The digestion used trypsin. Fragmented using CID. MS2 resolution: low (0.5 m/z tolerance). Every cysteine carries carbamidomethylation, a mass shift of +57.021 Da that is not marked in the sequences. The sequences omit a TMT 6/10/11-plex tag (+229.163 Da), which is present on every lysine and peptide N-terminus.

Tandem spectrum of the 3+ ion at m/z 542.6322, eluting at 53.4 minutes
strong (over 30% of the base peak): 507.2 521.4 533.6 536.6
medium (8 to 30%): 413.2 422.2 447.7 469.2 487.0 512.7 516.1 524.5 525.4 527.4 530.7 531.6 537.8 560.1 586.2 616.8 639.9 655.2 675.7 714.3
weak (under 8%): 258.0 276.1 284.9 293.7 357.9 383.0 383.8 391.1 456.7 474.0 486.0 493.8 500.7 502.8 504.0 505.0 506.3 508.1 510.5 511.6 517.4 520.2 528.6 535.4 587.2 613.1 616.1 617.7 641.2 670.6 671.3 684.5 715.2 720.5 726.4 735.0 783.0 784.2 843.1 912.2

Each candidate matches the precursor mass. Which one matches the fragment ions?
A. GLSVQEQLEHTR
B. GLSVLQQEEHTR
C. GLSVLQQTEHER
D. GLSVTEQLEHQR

Answer: A (GLSVQEQLEHTR). The b and y ions that match come to 13 for A, 8 for B, 5 for C and 5 for D.

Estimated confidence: 0.99
Marked peaks: {"276.1": "y2", "413.2": "y3", "655.2": "y5", "912.2": "y7", "456.7": "y7²⁺", "487.0": "b3", "586.2": "b4", "714.3": "b5", "422.2": "b6²⁺", "675.7": "b10²⁺", "726.4": "b11²⁺", "258.0": "y2-H2O", "469.2": "b3-H2O", "533.6": "b8-H2O²⁺", "536.6": "p-H2O³⁺", "587.2": "b4 M+1", "715.2": "b5 M+1"}